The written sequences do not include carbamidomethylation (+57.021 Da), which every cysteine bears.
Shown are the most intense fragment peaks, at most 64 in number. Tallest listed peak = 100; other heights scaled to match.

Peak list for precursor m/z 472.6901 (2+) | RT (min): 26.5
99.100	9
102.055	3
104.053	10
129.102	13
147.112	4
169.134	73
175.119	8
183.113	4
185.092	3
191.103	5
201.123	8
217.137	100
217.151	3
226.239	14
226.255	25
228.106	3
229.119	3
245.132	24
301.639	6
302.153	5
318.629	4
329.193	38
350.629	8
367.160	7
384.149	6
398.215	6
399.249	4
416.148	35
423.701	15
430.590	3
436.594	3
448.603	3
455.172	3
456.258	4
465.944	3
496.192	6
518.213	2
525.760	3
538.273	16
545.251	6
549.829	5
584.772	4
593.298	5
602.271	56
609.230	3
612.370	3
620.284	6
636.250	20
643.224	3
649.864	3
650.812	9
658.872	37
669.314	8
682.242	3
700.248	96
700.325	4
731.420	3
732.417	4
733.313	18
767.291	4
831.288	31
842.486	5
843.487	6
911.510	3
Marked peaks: 175.12 y1+ +R | 329.19 y3+ +PG | 496.19 y4+ +S(+79.97) | 643.22 y5+ +M(+15.99) | 700.25 y6+ +G | 350.63 y6++ | 831.29 y7+ +M | 416.15 y7++ | 245.13 b2+ +LM | 302.15 b3+ +G | 398.22 y4-H3PO4+ | 545.25 y5-H3PO4+ | 602.27 y6-H3PO4+ | 636.25 y6-CH4SO+ | 682.24 y6-H2O+ | 301.64 y6-H3PO4++ | 318.63 y6-CH4SO++ | 733.31 y7-H3PO4+ | 767.29 y7-CH4SO+ | 367.16 y7-H3PO4++ | 384.15 y7-CH4SO++ | 518.21 b5-H3PO4+ | 217.14 a2+ | 423.70 precursor-H3PO4++ | 104.05 imm. M
Candidates:
#1 LMGM(+15.99)S(+79.97)PGR: 0.99
Modifications: oxidation on M4 and phosphorylation on S5; Theoretical neutral mass: 943.3657 Da; Mass error: -0.0 ppm; Share of listed intensity explained: 62%

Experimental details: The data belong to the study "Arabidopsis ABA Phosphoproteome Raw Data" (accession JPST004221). This sample is of Arabidopsis thaliana origin. Experimental condition: strain: Col-0; genotype: wild type; material: shoot; treatment: abscisic acid (ABA); dose: 50 µM; time: 90 min; extract: phosphopeptide enrichment (HAMMOC). Protein digestion was performed with trypsin. Fragment spectra were generated by HCD and measured on Q Exactive.